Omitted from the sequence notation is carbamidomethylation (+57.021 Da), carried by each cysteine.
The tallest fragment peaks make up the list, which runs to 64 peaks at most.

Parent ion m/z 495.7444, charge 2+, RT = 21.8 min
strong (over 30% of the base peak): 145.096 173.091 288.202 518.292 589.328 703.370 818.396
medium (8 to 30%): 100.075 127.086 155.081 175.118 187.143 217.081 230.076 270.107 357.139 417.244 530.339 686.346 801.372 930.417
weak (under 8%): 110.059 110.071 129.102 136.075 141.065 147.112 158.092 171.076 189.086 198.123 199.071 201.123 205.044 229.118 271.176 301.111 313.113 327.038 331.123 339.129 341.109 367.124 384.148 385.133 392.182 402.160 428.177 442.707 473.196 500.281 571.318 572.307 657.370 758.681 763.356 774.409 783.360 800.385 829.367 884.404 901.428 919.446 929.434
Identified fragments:
y7 818.40
y4 518.29
y6 703.37
a2 145.10
y5 589.33
y2 288.20
b2 173.09
y1 175.12
y7-NH3 801.37
y3 417.24
b2-H2O 155.08
internal TD 217.08
b3-H2O 270.11
y6-NH3 686.35
internal DN 230.08
internal TD-CO 189.09
b4-NH3 385.13
y8 919.45
y7-H2O 800.39
y1-NH3 158.09
b4 402.16
y5-H2O 571.32
y2-NH3 271.18
b4-H2O 384.15
internal TDN 331.12
y8-H2O 901.43
internal TDN-H2O 313.11
y5-NH3 572.31
y4-H2O 500.28
b5 473.20
internal TD-H2O 199.07
internal DNA 301.11
Peptide call: ATDNATELR
Chance of being right: 0.99
Error: -3.6 ppm
Explained intensity: 76%
From protein: ATP synthase gamma chain (atpG, A5FL19)
Protein's organism: Flavobacterium johnsoniae

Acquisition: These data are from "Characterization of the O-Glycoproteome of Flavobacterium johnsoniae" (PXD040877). organism=Flavobacterium johnsoniae UW101. Experimental condition: strain: UW101; extract: SDS-PAGE gel bands, trypsin digest. Cleaved with trypsin. The spectra were recorded on Orbitrap Fusion Lumos.